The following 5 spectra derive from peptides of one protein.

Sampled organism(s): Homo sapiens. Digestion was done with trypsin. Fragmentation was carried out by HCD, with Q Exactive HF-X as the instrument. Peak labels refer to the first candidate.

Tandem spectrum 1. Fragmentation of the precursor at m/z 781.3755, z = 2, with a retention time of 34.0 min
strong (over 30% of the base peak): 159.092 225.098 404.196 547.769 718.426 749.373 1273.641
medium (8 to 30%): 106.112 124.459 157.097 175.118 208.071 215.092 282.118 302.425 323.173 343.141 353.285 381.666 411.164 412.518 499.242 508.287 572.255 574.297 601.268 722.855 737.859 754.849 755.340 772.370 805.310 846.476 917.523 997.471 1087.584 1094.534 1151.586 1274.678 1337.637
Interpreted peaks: 175.12 [y1], 225.10 [b2], 282.12 [b3], 411.16 [b4], 508.29 [y4], 718.43 [y6], 737.86 [y13^2], 749.37 [parent-64^2], 772.37 [parent-18^2], 846.48 [y7], 917.52 [y8], 1087.58 [y10-64], 1151.59 [y10], 1337.64 [y12]
Suggested sequence: SHGESM(+15.99)AQPLSVFR
Confidence: confident, 99%

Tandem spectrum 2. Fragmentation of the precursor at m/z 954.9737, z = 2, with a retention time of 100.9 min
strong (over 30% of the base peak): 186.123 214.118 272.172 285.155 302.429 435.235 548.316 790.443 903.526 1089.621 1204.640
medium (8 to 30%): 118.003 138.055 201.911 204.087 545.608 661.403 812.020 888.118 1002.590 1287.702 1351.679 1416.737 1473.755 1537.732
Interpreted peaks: 186.12 [a2], 214.12 [b2], 272.17 [y2], 285.16 [b3], 435.24 [y3], 548.32 [y4], 661.40 [y5], 790.44 [y6], 903.53 [y7], 1002.59 [y8], 1089.62 [y9], 1204.64 [y10], 1351.68 [y11], 1416.74 [y12-64], 1473.76 [y13-64], 1537.73 [y13]
Suggested sequence: NVASGEM(+15.99)N(+0.98)SVLEILYPR
Confidence: confident, 99%

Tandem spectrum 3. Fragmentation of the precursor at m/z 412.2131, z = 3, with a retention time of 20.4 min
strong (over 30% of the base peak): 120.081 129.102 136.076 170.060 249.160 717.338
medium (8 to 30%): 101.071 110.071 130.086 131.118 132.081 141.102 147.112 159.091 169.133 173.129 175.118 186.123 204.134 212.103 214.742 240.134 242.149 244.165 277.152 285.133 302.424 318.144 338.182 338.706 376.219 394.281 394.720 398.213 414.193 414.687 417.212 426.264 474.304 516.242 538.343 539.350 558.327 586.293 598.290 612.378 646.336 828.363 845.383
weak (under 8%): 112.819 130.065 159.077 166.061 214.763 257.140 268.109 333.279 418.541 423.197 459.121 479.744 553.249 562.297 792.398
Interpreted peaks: 101.07 [Imm-Q], 110.07 [Imm-H], 129.10 [y1-18], 130.09 [y1-17], 136.08 [Imm-Y], 147.11 [y1], 186.12 [y2-18], 204.13 [y2], 249.16 [a2], 277.15 [b2], 285.13 [y5-17^2], 398.21 [y3], 414.19 [y7-18^2], 414.69 [y7-17^2], 423.20 [y7^2], 479.74 [y8^2], 516.24 [b8^2], 586.29 [y5], 717.34 [y6], 828.36 [y7-17], 845.38 [y7]
Suggested sequence: LYLQMSTH(+57.02)GK
Confidence: fairly confident, 90%

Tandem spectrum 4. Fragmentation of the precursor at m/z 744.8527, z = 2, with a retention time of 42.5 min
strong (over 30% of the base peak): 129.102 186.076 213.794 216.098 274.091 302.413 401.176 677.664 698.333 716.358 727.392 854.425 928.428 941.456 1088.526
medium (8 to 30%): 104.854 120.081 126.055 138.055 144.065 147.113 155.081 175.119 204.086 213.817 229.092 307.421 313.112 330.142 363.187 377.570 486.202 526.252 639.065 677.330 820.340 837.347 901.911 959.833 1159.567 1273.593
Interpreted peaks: 120.08 [Imm-F], 129.10 [y1-18], 147.11 [y1], 216.10 [b2], 229.09 [internal-NN], 313.11 [b3-17], 330.14 [b3], 363.19 [y3], 401.18 [b4], 526.25 [y4], 698.33 [y6], 854.43 [y8], 941.46 [y9], 1088.53 [y10], 1159.57 [y11], 1273.59 [y12]
Suggested sequence: TNNAFSGVATYTDK
Confidence: confident, 99%

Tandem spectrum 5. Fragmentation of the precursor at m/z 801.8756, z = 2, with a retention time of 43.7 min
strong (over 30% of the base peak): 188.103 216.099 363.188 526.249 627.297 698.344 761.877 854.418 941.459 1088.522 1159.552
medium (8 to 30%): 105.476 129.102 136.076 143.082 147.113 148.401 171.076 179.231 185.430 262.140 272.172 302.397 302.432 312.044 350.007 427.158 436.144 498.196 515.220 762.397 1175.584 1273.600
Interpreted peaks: 129.10 [y1-18], 136.08 [Imm-Y], 147.11 [y1], 188.10 [a2], 216.10 [b2], 262.14 [y2], 363.19 [y3], 427.16 [b4-17], 498.20 [b5-17], 515.22 [b5], 526.25 [y4], 627.30 [y5], 698.34 [y6], 854.42 [y8], 941.46 [y9], 1088.52 [y10], 1159.55 [y11], 1273.60 [y12]
Suggested sequence: NTNNAFSGVATYTDK
Confidence: confident, 99%

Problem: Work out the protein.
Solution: Cartilage acidic protein 1 (CRTAC1, Q9NQ79).

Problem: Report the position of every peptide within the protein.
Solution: NTNNAFSGVATYTDK (134-148), TNNAFSGVATYTDK (135-148), LYLQMSTHGK (319-328), SHGESMAQPLSVFR (423-436), NVASGEMNSVLEILYPR (516-532).

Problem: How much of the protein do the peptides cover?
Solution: Coverage 8% (56/661 residues).